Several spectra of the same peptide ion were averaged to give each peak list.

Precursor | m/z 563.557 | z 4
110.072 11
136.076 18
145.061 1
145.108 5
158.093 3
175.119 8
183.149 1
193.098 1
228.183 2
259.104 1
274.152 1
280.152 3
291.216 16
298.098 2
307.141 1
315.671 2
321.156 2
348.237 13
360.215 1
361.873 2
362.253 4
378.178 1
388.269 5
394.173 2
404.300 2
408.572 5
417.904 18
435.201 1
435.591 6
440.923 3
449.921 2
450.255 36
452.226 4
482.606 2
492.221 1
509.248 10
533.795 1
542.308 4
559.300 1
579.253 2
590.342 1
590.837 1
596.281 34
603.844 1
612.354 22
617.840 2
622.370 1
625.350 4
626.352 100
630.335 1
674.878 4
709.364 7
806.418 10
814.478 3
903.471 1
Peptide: (+144.10)-REEAPSLRPAPPPISGGGYR
Match confidence: 0.99
Mods: an iTRAQ 4-plex tag on the N-terminus; Calculated monoisotopic mass: 2250.1991 Da; Matched intensity: 73%; Order not shown by the fragments: R1-E3, P5-R8, G17-Y19
Matched peaks: 136.076 (immonium Y), 145.061 (internal-SG), 145.108 (cleaved tag), 158.093 (y1-NH3), 175.119 (y1), 259.104 (internal-SGGG), 280.152 (b3^2), 315.671 (b4^2), 321.156 (y2-NH3), 361.873 (b8^3), 378.178 (y3-NH3), 417.904 (b10^3), 435.201 (y4-NH3), 450.255 (b11^3), 452.226 (y4), 482.606 (b12^3), 492.221 (y5-NH3), 509.248 (y5), 533.795 (b8-NH3^2), 542.308 (b8^2), 559.300 (b3), 579.253 (y6-NH3), 590.837 (b9^2), 596.281 (y6), 617.840 (b10-NH3^2), 622.370 (internal-PSLRPA), 626.352 (b10^2), 630.335 (b4), 674.878 (b11^2), 709.364 (y7), 806.418 (y8), 903.471 (y9)

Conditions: Source organism: Plasmodium falciparum. The fragmentation method was HCD.